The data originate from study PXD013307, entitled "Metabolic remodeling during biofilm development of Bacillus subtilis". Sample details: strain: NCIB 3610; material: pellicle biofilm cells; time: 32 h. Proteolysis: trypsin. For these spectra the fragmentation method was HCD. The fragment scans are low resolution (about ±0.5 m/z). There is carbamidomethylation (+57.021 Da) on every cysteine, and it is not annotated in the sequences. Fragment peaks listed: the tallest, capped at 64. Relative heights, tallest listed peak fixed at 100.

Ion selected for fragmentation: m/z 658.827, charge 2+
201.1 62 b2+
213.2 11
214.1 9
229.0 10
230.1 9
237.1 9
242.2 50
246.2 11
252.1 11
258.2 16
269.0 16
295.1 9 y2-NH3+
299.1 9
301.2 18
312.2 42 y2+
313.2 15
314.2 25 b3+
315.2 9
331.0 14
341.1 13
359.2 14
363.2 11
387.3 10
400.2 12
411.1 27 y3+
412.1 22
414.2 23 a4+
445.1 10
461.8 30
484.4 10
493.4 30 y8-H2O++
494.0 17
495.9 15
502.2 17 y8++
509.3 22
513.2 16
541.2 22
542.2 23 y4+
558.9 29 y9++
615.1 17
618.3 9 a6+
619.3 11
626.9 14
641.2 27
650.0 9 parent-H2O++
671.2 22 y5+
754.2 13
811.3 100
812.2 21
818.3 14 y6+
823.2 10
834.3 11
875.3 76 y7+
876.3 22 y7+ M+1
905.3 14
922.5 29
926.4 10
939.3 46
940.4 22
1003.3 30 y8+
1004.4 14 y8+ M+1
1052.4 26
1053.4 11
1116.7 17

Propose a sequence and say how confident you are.
SLLQGM(ox)EMVHR (98%)

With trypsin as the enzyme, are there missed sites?
Count: 0.